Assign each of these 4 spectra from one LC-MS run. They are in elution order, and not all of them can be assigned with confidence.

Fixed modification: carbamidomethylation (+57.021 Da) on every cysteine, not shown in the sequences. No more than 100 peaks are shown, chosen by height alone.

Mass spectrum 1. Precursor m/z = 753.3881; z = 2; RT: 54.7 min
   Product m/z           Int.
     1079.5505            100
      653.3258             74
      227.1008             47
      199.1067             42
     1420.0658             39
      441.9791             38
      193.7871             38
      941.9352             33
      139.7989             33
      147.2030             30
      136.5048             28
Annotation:
m/z 1079.5505: y8
m/z 227.1008: b2 +EP
m/z 199.1067: a2
Suggested sequence: EPSLDWKNFELK (0.60) or anything else (0.40)

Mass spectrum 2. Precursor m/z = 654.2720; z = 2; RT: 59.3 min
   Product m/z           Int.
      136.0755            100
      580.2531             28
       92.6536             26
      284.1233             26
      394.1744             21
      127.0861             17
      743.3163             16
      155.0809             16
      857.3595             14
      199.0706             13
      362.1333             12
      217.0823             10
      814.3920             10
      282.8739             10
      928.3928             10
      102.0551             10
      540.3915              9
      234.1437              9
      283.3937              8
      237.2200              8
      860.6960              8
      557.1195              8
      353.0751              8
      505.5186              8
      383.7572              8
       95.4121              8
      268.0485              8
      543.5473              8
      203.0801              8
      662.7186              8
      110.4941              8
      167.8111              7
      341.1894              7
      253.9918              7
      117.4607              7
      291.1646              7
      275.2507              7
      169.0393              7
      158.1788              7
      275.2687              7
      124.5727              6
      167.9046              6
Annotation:
m/z 234.1437: y2 +SK
m/z 394.1744: y3 +C
m/z 580.2531: y4 +W
m/z 743.3163: y5 +Y
m/z 857.3595: y6 +N
m/z 928.3928: y7 +A
m/z 217.0823: b2 +ES
m/z 199.0706: b2-H2O
m/z 362.1333: b3-H2O
m/z 102.0551: a1
m/z 136.0755: Y immonium
Suggested sequence: ESYANYWCSK (0.99)
Monoisotopic mass: 1306.5288 Da | Bond coverage: 7 of 9

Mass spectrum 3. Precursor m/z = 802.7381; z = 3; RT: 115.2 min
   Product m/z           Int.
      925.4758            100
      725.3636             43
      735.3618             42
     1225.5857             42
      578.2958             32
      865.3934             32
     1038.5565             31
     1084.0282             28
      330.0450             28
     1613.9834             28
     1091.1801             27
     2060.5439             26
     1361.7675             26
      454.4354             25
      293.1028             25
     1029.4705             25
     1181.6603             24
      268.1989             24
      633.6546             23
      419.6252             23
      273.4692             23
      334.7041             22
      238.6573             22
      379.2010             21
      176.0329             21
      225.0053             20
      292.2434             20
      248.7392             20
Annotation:
m/z 379.2010: y3 +MTK
m/z 578.2958: y5 +QA
m/z 725.3636: y6 +F
m/z 925.4758: y8 +SL
m/z 1038.5565: y9 +I
m/z 735.3618: b7
Suggested sequence: AVTGYKDPYTGNTISLFQAMTK (0.90)
Monoisotopic mass: 2405.1937 Da | Bond coverage: 6 of 21

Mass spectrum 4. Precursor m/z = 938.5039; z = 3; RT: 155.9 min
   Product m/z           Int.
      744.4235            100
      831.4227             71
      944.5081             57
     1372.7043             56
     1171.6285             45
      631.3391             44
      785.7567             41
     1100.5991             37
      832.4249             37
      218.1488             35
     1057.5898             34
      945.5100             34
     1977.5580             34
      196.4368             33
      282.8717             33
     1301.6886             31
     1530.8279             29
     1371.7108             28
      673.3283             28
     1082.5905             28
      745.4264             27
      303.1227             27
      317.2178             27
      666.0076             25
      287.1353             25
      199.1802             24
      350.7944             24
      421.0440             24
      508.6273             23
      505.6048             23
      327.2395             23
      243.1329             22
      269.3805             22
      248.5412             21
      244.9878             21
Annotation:
m/z 218.1488: y2 +AK
m/z 317.2178: y3 +V
m/z 631.3391: y6 +QDA
m/z 744.4235: y7 +I
m/z 1100.5991: y10 +ENI
m/z 1171.6285: y11 +A
m/z 1371.7108: y13 +AE
m/z 831.4227: b7
m/z 944.5081: b8 +L
m/z 1057.5898: b9 +L
m/z 1082.5905: y10-H2O
m/z 199.1802: a2
m/z 243.1329: int. LE
m/z 287.1353: int. QGT
m/z 745.4264: y7 iso1
m/z 832.4249: b7 iso1
m/z 945.5100: b8 iso1
Suggested sequence: LLEEQFALLQGTVAEAENIIQDAVAK (0.90)
Monoisotopic mass: 2812.4858 Da | Bond coverage: 10 of 25

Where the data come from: Source organism: Sparus aurata. Sample details: material: skin mucus; treatment: hypoxia. The protease here was trypsin. Data acquired on Q Exactive.